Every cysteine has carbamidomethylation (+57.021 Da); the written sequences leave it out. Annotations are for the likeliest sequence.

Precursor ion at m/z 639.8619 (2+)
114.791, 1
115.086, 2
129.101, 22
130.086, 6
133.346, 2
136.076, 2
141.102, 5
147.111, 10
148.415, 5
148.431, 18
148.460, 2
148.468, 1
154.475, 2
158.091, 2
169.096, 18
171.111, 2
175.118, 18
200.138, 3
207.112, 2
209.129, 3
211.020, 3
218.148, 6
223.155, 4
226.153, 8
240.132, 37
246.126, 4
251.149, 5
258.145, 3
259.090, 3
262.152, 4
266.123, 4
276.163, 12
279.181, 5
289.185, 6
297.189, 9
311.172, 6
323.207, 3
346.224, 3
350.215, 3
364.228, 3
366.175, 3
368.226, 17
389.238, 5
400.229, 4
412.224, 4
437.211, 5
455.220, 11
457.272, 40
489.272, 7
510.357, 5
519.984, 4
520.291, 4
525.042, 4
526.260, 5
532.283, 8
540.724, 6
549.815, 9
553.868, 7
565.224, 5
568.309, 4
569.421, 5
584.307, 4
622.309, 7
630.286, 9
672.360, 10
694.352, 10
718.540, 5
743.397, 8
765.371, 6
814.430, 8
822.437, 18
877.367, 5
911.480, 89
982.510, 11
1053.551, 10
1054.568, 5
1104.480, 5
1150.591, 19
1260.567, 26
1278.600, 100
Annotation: y1-18 (129.10), y1-17 (130.09), y1 (147.11), y2-18 (200.14), b2-17 (209.13), y2 (218.15), b2 (226.15), PAA internal (240.13), b3-18 (279.18), y3 (289.19), b3 (297.19), b4-18 (350.22), b4 (368.23), PAASQ internal (455.22), y5 (457.27), y6-17 (568.31), y7 (672.36), y8 (743.40), y9 (814.43), b9 (822.44), y10 (911.48), y11 (982.51), y12 (1053.55)
Assignment: KPAAPAASQPAAAK [firm]
Monoisotopic mass: 1277.7092 Da
Error: +0.0 ppm
Matched intensity: 44%
Bonds covered: 10 of 13
Stretches of unproven order: K1-P2, S8-Q9, P10-A11

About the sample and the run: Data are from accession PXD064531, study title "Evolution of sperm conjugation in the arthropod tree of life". Conditions of this sample: organism: Cuerna striata; material: spermatostyles (pooled from several males); extract: SDS-PAGE gel slice, in-gel tryptic digest; fraction: gel slice 2. Digestion enzyme: trypsin. Note that the instrument was Orbitrap Fusion Lumos.